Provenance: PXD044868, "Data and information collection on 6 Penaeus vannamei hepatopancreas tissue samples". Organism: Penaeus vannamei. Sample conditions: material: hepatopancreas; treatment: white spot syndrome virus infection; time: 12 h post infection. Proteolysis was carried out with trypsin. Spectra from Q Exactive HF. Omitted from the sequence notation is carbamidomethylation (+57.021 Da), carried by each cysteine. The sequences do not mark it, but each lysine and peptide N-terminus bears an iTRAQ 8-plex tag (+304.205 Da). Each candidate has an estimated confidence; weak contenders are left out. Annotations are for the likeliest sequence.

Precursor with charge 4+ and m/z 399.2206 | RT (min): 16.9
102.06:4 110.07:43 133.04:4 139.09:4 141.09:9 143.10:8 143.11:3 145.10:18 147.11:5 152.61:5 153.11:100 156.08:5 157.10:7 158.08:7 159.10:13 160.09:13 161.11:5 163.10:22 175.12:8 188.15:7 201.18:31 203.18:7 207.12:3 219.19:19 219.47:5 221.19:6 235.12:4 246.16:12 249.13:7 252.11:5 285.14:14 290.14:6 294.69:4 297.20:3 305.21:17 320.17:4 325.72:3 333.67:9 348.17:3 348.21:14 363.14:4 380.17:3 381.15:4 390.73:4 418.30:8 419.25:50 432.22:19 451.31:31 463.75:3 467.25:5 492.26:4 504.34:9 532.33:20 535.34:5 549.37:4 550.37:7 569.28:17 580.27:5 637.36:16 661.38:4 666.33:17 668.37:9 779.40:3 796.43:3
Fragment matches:
451.31 → y1
668.37 → y3
796.43 → y4
467.25 → y5++
418.30 → b1
661.38 → b3
463.75 → b5++
492.26 → b6++
779.40 → y4-NH3
580.27 → y7-NH3++
102.06 → imm. E
110.07 → imm. H
133.04 → imm. C(cam)
Match: IENHQGCK (99%)
Modified residues: only the fixed ones
Calculated monoisotopic mass: 1592.8554 Da
Precursor error: -1.3 ppm
Matched intensity: 18%
Backbone bonds with an ion: 6 of 7